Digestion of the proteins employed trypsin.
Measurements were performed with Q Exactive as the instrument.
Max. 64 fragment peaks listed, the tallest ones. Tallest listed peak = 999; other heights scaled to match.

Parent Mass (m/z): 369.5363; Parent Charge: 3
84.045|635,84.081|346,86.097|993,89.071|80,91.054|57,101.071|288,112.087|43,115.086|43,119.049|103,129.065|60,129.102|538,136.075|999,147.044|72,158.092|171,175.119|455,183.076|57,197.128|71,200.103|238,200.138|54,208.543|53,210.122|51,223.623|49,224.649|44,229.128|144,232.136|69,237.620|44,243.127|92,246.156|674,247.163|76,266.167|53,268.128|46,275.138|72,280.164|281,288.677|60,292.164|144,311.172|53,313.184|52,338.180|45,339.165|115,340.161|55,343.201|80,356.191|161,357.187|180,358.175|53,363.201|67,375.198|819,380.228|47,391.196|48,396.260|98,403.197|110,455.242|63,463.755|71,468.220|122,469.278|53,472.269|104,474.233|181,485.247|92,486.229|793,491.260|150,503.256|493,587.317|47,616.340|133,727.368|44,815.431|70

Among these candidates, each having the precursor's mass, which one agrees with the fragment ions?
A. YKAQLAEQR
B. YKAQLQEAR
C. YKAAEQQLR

B = YKAQLQEAR. Match counts for b and y ions: 8 for A, 10 for B and 5 for C.

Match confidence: 99%
Peak assignments:
- 175.119: y1
- 246.156: y2
- 375.198: y3
- 503.256: y4
- 616.340: y5
- 815.431: y7
- 472.269: y8++
- 292.164: b2
- 363.201: b3
- 491.260: b4
- 158.092: y1-NH3
- 229.128: y2-NH3
- 357.187: y3-H2O
- 358.175: y3-NH3
- 485.247: y4-H2O
- 486.229: y4-NH3
- 243.127: y4-H2O++
- 727.368: y6-NH3
- 463.755: y8-NH3++
- 275.138: b2-NH3
- 474.233: b4-NH3
- 237.620: b4-NH3++
- 587.317: b5-NH3
- 200.103: int(AQ)
- 200.138: int(KA)
- 313.184: int(AQL)
- 84.045: imm(E-H2O)
- 84.081: imm(K-NH3)
- 86.097: imm(L/I)
- 101.071: imm(Q)
- 112.087: imm(R-NH3)
- 136.075: imm(Y)